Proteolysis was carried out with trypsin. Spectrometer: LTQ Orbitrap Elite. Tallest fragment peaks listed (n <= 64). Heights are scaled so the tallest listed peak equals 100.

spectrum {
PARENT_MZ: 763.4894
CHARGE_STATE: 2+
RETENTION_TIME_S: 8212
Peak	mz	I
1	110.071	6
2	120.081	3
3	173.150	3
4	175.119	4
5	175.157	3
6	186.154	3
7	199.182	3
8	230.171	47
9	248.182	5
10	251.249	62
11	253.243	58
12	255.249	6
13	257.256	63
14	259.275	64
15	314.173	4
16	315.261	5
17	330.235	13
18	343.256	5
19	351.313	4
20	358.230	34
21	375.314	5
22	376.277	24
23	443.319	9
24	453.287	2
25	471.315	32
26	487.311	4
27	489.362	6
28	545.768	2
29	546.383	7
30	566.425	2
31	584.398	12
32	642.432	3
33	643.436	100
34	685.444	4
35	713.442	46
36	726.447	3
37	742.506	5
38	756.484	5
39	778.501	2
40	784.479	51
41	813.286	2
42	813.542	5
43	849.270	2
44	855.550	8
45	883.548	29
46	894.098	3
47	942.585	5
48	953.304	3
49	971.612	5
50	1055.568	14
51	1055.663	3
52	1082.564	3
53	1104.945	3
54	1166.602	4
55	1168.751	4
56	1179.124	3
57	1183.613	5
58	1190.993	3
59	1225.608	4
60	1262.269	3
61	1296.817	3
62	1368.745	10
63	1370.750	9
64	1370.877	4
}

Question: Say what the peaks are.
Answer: 643.44 -> y4, 784.48 -> b5, 230.17 -> tag ion, 713.44 -> b4, 358.23 -> b1, 471.32 -> b2, 883.55 -> b6, 376.28 -> y1, 330.24 -> a1, 584.40 -> b3, 443.32 -> a2, 855.55 -> a6, 546.38 -> y3, 489.36 -> y2, 742.51 -> y5, 756.48 -> a5, 813.54 -> y6, 942.59 -> y7, 685.44 -> a4, 1168.75 -> y9, 314.17 -> int IEA, 1055.66 -> y8

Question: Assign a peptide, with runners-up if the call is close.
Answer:
* [TMT6plex]-QIIEAVPGIK[TMT6plex]	0.99

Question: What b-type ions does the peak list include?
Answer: b1, b2, b3, b4, b5 and b6.